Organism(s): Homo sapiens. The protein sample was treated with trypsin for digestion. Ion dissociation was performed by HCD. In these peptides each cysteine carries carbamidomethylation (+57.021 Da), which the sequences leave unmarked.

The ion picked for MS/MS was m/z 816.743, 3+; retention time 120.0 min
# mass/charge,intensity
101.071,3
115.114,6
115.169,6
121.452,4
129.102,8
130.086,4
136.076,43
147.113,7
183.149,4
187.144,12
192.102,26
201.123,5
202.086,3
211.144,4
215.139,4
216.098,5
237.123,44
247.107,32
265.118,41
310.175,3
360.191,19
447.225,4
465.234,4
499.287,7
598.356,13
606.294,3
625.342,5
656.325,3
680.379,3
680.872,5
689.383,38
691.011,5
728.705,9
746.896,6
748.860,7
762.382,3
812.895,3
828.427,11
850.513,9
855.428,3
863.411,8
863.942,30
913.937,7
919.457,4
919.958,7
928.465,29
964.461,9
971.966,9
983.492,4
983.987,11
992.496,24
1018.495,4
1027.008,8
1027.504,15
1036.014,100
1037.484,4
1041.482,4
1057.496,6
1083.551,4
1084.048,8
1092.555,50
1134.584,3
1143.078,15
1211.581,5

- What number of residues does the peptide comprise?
  20 residues.

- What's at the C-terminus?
  The residue is lysine (K).

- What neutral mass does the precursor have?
  The value is 2447.207 Da, the product of (m/z − 1.00728) and 3.

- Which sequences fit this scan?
  YTISQEAYDQRQDTVRSFLK - 99%

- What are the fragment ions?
  - 101.071: imm. Q
- 129.102: y1-18
- 130.086: y1-17
- 136.076: imm. Y
- 147.113: y1
- 187.144: int TI-28
- 201.123: int IS
- 215.139: int TI
- 216.098: int SQ
- 237.123: a2
- 247.107: b2-18
- 265.118: b2
- 360.191: b3-18
- 447.225: b4-18
- 465.234: b4
- 680.379: y11-18^2
- 680.872: y11-17^2
- 689.383: y11^2
- 691.011: y17^3
- 728.705: y18^3
- 746.896: y12^2
- 762.382: y19^3
- 828.427: y13^2
- 850.513: y7
- 855.428: y14-17^2
- 863.942: y14^2
- 919.457: y15-18^2
- 919.958: y15-17^2
- 928.465: y15^2
- 983.492: y16-18^2
- 983.987: y16-17^2
- 992.496: y16^2
- 1027.008: y17-18^2
- 1027.504: y17-17^2
- 1036.014: y17^2
- 1083.551: y18-18^2
- 1084.048: y18-17^2
- 1092.555: y18^2
- 1143.078: y19^2
Likely also present: VDKGVVPLAGTDGETTTQGLDGLSERCAQYK (4+), giving y2 310.175, b5 499.287, b6 598.356, y8 1041.482, y10 1211.581